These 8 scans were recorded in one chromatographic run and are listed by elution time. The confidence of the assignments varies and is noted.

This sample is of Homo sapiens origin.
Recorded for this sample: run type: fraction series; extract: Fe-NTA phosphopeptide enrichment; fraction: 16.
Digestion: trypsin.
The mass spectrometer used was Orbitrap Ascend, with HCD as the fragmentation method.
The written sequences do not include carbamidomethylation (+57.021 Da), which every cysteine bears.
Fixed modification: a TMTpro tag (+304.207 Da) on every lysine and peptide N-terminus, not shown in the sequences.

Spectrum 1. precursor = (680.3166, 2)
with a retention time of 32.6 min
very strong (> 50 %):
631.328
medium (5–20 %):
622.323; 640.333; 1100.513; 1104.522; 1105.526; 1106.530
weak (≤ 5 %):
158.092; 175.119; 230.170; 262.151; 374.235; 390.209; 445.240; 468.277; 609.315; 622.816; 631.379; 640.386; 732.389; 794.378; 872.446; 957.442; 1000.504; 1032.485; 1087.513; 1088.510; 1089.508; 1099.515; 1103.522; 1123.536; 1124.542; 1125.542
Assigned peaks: 175.119 (y1), 262.151 (y2), 390.209 (y3), 468.277 (b1), 732.389 (b3), 158.092 (y1-NH3), 794.378 (y7-H3PO4), 872.446 (b5-H3PO4), 1000.504 (b6-H3PO4), 631.328 (p-H3PO4^2)
Candidate: YYTGT(+79.97)QSR (0.95)

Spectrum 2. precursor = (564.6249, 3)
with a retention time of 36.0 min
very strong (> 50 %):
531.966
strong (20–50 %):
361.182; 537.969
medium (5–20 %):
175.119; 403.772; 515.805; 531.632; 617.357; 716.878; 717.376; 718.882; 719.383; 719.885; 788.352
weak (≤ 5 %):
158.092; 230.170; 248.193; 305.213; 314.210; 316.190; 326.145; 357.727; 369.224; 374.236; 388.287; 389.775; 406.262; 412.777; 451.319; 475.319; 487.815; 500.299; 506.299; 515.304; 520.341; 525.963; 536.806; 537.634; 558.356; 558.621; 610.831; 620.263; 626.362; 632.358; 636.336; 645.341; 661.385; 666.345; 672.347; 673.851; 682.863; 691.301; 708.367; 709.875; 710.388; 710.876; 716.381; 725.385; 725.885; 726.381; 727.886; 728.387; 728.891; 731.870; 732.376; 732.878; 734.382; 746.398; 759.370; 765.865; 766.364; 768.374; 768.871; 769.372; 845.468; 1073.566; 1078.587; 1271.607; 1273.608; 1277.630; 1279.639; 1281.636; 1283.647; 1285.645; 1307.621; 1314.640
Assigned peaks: 175.119 (y1), 361.182 (y3), 620.263 (y6), 691.301 (y7), 788.352 (y8), 610.831 (y9^2), 536.806 (b4^2), 666.345 (b7^2), 759.370 (b9^2), 158.092 (y1-NH3), 403.772 (b2-H3PO4^2), 487.815 (b4-H3PO4^2), 617.357 (b7-H3PO4^2), 710.388 (b9-H3PO4^2), 531.966 (p-H3PO4^3), 558.621 (p-H2O^3), 305.213 (cleaved tag)
Candidate: S(+79.97)KPAGSDGER (0.99)

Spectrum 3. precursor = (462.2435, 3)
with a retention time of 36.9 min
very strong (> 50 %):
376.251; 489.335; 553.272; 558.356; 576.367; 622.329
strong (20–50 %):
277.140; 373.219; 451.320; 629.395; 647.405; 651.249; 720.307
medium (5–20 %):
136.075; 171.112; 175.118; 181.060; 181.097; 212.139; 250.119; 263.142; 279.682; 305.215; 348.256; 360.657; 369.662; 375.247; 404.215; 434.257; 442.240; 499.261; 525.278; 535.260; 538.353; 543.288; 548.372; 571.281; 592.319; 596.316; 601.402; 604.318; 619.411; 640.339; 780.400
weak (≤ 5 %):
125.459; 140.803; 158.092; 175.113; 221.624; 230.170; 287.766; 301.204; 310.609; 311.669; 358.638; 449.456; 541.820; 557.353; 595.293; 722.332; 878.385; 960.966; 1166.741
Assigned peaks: 175.118 (y1), 373.219 (y3), 369.662 (y6^2), 376.251 (b1), 489.335 (b2), 576.367 (b3), 647.405 (b4), 158.092 (y1-NH3), 442.240 (y4-H3PO4), 221.624 (y4-H3PO4^2), 543.288 (y5-H3PO4), 640.339 (y6-H3PO4), 720.307 (y6-H2O), 360.657 (y6-H2O^2), 558.356 (b3-H2O), 629.395 (b4-H2O), 348.256 (a1), 548.372 (a3), 619.411 (a4), 305.215 (cleaved tag)
Candidate: AISAPTS(+79.97)PTR (0.99)

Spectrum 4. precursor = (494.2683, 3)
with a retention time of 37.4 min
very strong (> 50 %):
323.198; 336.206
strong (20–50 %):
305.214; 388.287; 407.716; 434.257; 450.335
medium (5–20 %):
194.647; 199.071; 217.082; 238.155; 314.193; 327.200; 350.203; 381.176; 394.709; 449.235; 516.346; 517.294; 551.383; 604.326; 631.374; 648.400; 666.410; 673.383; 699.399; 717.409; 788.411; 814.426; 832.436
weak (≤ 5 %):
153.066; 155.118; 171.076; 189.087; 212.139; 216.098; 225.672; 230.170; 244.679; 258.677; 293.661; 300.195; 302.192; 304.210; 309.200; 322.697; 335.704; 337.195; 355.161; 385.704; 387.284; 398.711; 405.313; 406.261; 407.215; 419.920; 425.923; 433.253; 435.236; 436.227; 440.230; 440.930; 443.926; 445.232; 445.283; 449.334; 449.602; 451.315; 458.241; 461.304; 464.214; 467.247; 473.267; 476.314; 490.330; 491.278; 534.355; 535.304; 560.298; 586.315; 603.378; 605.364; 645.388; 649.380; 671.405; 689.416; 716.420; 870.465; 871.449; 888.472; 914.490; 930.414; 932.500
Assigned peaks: 451.315 (y1), 304.210 (y3^2), 788.411 (y4), 394.709 (y4^2), 445.232 (y5^2), 434.257 (b1), 491.278 (b2), 385.704 (y4-H2O^2), 871.449 (y5-H2O), 436.227 (y5-H2O^2), 473.267 (b2-H2O), 932.500 (b7-H3PO4), 406.261 (a1), 305.214 (cleaved tag)
Candidate: EGTTT(+79.97)VGK (0.50); else EGTT(+79.97)TVGK (0.30); else EGT(+79.97)TTVGK (0.05)

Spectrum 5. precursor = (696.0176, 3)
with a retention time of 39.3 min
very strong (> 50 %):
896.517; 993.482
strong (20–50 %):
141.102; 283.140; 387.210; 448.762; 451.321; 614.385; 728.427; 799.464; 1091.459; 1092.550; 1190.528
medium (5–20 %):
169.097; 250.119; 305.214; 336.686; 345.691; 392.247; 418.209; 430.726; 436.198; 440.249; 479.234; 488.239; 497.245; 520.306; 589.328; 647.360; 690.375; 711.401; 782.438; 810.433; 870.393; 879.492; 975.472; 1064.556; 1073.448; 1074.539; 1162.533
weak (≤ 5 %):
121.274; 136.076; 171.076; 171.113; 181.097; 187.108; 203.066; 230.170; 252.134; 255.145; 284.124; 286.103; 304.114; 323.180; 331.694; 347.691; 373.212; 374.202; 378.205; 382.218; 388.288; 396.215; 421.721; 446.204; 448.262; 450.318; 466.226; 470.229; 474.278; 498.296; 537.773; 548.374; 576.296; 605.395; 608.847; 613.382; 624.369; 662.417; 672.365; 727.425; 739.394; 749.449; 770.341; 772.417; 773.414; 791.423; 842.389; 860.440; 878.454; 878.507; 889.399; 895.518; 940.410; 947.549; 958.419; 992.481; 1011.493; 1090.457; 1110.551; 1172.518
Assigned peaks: 451.321 (y1), 614.385 (y2), 728.427 (y3), 799.464 (y4), 896.517 (y5), 448.762 (y5^2), 498.296 (y6^2), 392.247 (b1), 520.306 (b2), 889.399 (b5), 1091.459 (b7), 1190.528 (b8), 711.401 (y3-NH3), 782.438 (y4-NH3), 879.492 (y5-NH3), 440.249 (y5-NH3^2), 589.328 (b3-H3PO4), 690.375 (b4-H3PO4), 770.341 (b4-H2O), 791.423 (b5-H3PO4), 878.454 (b6-H3PO4), 958.419 (b6-H2O), 993.482 (b7-H3PO4), 1073.448 (b7-H2O), 1092.550 (b8-H3PO4), 1172.518 (b8-H2O), 1162.533 (a8), 141.102 (int. PA-CO), 169.097 (int. PA), 203.066 (int. SD), 283.140 (int. PAN), 286.103 (int. TSD-H2O), 304.114 (int. TSD), 446.204 (int. PANY), 136.076 (Imm-Y), 305.214 (cleaved tag)
Candidate: SQS(+79.97)TTSDVPANYK (0.90); else SQST(+79.97)TSDVPANYK (0.10)

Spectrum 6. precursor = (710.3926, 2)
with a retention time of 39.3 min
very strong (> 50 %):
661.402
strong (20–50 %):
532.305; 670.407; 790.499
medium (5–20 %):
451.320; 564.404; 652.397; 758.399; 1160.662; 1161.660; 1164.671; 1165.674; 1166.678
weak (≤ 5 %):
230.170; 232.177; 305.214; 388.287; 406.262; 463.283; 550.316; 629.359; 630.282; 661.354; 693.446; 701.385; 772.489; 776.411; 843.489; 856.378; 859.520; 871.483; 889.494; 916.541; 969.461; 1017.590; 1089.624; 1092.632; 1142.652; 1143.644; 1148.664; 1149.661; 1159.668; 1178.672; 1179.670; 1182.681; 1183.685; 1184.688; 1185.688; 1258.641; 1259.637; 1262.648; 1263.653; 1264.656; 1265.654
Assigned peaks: 451.320 (y1), 564.404 (y2), 693.446 (y3), 790.499 (y4), 406.262 (b1), 463.283 (b2), 630.282 (b3), 856.378 (b5), 969.461 (b6), 772.489 (y4-H2O), 859.520 (y5-H3PO4), 916.541 (y6-H3PO4), 532.305 (b3-H3PO4), 629.359 (b4-H3PO4), 758.399 (b5-H3PO4), 871.483 (b6-H3PO4), 661.402 (p-H3PO4^2), 701.385 (p-H2O^2), 305.214 (cleaved tag)
Candidate: TGS(+79.97)PEIK (0.99)

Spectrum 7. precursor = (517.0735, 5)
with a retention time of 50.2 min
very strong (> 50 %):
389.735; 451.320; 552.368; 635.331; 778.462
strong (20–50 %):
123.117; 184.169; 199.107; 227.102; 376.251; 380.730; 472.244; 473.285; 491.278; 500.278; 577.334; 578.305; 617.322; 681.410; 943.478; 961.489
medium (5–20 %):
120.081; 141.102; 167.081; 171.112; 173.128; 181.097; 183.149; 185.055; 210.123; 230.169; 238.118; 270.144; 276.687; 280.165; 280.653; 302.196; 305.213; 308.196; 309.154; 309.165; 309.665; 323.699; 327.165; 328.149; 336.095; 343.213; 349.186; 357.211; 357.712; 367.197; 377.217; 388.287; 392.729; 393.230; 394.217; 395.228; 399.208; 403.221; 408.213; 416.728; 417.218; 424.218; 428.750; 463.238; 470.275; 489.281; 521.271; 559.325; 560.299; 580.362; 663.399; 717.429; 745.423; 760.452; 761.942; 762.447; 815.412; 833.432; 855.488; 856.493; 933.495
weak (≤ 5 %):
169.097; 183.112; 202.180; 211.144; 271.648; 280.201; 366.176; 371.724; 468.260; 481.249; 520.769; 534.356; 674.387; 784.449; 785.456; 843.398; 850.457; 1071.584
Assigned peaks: 451.320 (y1), 552.368 (y2), 276.687 (y2^2), 681.410 (y3), 778.462 (y4), 389.735 (y4^2), 376.251 (b1), 491.278 (b2), 578.305 (b3), 635.331 (b4), 833.432 (b6), 961.489 (b7), 534.356 (y2-H2O), 663.399 (y3-H2O), 760.452 (y4-H2O), 380.730 (y4-H2O^2), 761.942 (y12-H3PO4^2), 560.299 (b3-H2O), 617.322 (b4-H2O), 943.478 (b7-H2O), 933.495 (a7), 141.102 (int. PA-CO), 169.097 (int. PA), 171.112 (int. PT-CO), 181.097 (int. PT-H2O), 183.149 (int. PL-CO), 199.107 (int. PT), 211.144 (int. PL), 227.102 (int. PE), 308.196 (int. PPL), 309.154 (int. PTQ-H2O), 327.165 (int. PTQ), 328.149 (int. PET), 336.095 (int. S(+79.97)PA), 395.228 (int. PPLS), 424.218 (int. PTQP), 521.271 (int. PTQPP), 305.213 (cleaved tag), 762.447 (y12-H3PO4^2 isotope)
Candidate: ADSGPTQPPLSLS(+79.97)PAPETK (0.70); else ADSGPTQPPLS(+79.97)LSPAPETK (0.25)

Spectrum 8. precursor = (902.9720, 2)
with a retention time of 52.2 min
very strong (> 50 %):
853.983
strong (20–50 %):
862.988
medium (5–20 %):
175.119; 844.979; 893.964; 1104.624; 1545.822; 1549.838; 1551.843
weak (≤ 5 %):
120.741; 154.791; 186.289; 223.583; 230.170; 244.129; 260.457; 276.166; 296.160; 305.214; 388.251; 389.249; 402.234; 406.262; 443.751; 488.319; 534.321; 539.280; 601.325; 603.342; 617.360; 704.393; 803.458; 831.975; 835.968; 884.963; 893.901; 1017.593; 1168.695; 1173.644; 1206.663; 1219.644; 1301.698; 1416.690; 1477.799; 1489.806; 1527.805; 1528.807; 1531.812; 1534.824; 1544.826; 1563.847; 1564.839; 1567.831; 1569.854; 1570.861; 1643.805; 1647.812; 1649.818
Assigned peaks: 175.119 (y1), 276.166 (y2), 389.249 (y3), 488.319 (y4), 617.360 (y5), 704.393 (y6), 803.458 (y7), 402.234 (y7^2), 1017.593 (y9), 1104.624 (y10), 406.262 (b1), 534.321 (b2), 1416.690 (b10), 443.751 (y8-H2O^2), 1173.644 (y11-H3PO4), 1301.698 (y12-H3PO4), 603.342 (b3-H3PO4), 1219.644 (b9-H3PO4), 853.983 (p-H3PO4^2), 893.964 (p-H2O^2), 305.214 (cleaved tag)
Candidate: TQS(+79.97)SLTVSEVLTR (0.99)